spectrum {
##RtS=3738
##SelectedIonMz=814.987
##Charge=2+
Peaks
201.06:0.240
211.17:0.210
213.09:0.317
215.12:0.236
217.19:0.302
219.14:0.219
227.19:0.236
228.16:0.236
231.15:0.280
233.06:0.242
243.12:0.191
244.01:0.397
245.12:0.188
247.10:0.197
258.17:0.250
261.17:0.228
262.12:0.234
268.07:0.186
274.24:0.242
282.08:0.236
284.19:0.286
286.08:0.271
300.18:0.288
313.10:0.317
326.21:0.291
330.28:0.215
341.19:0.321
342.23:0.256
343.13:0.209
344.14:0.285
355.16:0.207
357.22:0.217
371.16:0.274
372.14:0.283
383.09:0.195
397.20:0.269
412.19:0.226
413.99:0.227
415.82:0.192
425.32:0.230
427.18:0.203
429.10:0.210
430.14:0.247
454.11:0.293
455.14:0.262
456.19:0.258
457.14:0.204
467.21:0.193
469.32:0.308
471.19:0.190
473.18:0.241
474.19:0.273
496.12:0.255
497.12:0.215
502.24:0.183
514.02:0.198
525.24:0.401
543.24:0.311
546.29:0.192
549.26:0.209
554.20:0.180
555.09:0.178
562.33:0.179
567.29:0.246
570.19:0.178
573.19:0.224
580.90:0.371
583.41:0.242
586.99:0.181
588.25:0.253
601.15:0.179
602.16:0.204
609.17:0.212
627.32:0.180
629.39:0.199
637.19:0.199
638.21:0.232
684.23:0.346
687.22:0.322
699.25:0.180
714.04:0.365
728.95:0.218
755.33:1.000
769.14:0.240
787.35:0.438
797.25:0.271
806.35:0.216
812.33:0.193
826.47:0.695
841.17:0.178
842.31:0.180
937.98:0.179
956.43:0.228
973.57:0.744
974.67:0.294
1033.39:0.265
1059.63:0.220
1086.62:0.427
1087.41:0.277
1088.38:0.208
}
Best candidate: IAQTELFAPIATIIK
Confidence: fairly high
Mods: none | Chemical formula: C77H129N17O21 | Theoretical neutral mass: 1627.9549 Da | Cleavages seen: 6 of 14 | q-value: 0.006 | Source protein: Putative aldehyde dehydrogenase AldY (aldY, P94358) | Position in protein: 377-391 | Protein's organism: Bacillus subtilis | Stretches of unproven order: I1-Q3, T4-E5, P9-A11, T12-K15
Matched peaks:
243.12  y(2)-NH3+
313.10  b(3)+
397.20  b(4)-NH3+
474.19  y(4)+
525.24  b(5)-H2O+
543.24  b(5)+
638.21  b(6)-H2O+
755.33  y(7)+
826.47  y(8)+
973.57  y(9)+
974.67  y(9)+ 13C
1086.62  y(10)+

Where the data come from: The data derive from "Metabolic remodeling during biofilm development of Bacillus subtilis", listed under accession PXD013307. The biological source of the sample is Bacillus subtilis subsp. subtilis NCIB 3610 = ATCC 6051 = DSM 10. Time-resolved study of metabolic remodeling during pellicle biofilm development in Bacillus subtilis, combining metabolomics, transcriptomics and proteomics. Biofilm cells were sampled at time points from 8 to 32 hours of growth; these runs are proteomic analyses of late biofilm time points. Experimental condition: strain: NCIB 3610; material: pellicle biofilm cells; time: 28 h. The protease here was trypsin. Ions fragmented via HCD. Low-resolution MS/MS; allow 0.5 m/z on fragment masses.